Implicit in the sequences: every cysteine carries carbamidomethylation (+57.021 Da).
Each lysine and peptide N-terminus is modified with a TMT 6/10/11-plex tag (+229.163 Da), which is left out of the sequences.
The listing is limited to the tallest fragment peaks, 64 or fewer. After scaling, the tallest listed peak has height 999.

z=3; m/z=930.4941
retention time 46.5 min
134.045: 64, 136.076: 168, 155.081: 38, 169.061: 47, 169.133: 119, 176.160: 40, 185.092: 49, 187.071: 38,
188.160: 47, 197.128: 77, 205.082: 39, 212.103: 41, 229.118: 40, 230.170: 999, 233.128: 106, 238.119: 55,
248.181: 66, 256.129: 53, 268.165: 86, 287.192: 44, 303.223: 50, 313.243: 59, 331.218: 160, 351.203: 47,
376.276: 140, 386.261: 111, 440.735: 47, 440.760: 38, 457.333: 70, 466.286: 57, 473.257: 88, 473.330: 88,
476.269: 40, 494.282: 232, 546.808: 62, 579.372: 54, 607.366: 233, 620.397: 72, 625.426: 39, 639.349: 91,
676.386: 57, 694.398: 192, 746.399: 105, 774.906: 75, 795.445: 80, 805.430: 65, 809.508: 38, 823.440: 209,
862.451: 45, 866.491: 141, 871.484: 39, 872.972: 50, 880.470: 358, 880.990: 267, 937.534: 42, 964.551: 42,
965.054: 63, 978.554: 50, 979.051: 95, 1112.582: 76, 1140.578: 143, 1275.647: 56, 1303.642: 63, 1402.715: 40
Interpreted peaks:
y1 +D	134.045
y2 +A	205.082
b1 +T	331.218
b2 +Y	494.282
b3 +L	607.366
b4 +S	694.398
b5 +E	823.440
b6 +G	880.470
b8 +PY	1140.578
b9 +Y	1303.642
b10 +V	1402.715
b13²⁺ +KPV	978.554
y2-H2O	187.071
b2-H2O	476.269
b4-H2O	676.386
b5-H2O	805.430
b6-H2O	862.451
b11-H2O²⁺	871.484
a1	303.223
a2	466.286
a3	579.372
a5	795.445
a8	1112.582
a9	1275.647
int. PVA	268.165
int. YVK	620.397
int. KPVA	625.426
immonium Y	136.076
whole tag	230.170
b13²⁺ M+1	979.051
Top candidate: TYLSEGPYYVKPVATTAVEGAD [99%]
Mods: only the fixed ones
Mass error: +1.0 ppm
Order not fixed by the main ion series: P7-Y8, K11-V13, A14-G20

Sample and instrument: The biological source of the sample is Rattus norvegicus. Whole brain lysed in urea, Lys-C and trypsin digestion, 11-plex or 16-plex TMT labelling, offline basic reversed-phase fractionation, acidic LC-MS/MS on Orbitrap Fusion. Recorded for this sample: material: whole brain. Enzyme: trypsin. Instrument: Orbitrap Fusion (fragmentation by HCD).